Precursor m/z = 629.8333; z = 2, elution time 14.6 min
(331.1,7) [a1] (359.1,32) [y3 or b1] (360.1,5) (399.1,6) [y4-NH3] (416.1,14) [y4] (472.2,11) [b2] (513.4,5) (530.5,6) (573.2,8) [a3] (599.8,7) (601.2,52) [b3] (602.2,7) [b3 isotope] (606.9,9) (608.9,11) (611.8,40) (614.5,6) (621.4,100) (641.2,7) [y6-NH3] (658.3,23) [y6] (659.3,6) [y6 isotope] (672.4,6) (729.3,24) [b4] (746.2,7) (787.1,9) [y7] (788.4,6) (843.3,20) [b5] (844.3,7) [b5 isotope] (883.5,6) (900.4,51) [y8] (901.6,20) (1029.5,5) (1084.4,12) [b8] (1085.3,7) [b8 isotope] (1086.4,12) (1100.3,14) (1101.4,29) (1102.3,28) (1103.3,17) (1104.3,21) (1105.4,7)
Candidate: [TMT6plex]-EIEQNGPSR
Conf.: 0.99
Mods: a TMT 6/10/11-plex tag on the N-terminus
Formula: C49[13C]4H88N15[15N]O19
Mass error: +0.3 ppm
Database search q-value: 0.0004
Precursor neutral mass: 1257.652 Da
Residues the ladder does not order: G6-S8

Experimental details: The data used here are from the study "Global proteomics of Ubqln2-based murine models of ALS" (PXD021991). Organisms in this study: Homo sapiens and Mus musculus. Recorded for this sample: material: hippocampus; tmt channels: Ubqln2 knockout and wild type littermates mixed; method: TMT10-plex SPS-MS3, Orbitrap Fusion; fraction: 5. Proteolysis: trypsin. Fragmentation: CID. Expect fragment mass errors of up to 0.5 m/z.